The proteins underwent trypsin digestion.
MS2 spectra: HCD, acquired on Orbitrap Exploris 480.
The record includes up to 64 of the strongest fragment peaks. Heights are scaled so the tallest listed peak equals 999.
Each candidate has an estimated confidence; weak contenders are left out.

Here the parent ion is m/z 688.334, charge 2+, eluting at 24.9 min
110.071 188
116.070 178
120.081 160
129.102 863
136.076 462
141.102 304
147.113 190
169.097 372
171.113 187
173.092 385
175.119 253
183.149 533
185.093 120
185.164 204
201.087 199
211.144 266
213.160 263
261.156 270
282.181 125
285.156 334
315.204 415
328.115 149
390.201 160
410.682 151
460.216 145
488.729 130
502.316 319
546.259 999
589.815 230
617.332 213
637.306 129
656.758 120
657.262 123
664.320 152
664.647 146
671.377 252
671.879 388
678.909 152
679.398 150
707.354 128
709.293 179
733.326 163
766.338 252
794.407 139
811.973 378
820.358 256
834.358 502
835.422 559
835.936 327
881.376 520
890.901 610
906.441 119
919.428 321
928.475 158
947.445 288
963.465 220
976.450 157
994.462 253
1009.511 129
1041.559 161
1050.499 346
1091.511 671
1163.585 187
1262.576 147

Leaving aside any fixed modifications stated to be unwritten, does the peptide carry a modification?
No, none to report.

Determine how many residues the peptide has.
Residues: 13.

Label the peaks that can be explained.
546.259 y10 2+
1091.511 y10
881.376 y8
173.092 y2
285.156 b3
994.462 y9
110.071 immonium H
171.113 b2
116.070 y1
976.450 y9-H2O
1262.576 y12
488.729 y9-H2O 2+
637.306 y6

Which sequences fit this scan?
1. IGNPLDENNHVGP - secure